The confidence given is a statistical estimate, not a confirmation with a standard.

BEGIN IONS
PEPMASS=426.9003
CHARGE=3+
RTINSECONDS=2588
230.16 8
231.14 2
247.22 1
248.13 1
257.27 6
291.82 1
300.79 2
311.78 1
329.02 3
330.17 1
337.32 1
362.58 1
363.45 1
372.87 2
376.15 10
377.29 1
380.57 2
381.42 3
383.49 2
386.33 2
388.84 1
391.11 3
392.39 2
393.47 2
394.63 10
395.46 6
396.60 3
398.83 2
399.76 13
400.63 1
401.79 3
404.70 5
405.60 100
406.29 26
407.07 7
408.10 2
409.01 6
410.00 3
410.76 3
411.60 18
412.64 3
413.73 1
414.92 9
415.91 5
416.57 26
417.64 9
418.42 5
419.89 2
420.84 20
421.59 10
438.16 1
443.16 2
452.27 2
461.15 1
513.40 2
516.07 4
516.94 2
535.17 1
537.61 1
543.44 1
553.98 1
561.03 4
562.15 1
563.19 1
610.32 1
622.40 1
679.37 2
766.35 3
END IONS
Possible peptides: {"(tmt)-SM(ox)ASGSHK(tmt)": "firm, 98%"}
Formula: C47[13C]8H93N13[15N]2O17S
Explained intensity: 5%
Bonds covered: 2 of 7
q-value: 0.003
Protein's organism: Homo sapiens
Residues whose order the peaks leave open: S1-S6
Assignments: 376.15 y1, 513.40 y2, 766.35 b6, 452.27 b7^2, 377.29 y1 iso1

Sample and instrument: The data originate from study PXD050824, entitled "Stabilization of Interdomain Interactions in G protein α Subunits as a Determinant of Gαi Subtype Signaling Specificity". The sample was prepared from Homo sapiens. Peptides were produced with trypsin as the protease. Fragmentation: CID; instrument: Orbitrap Fusion. Fragment tolerance: 0.5 m/z.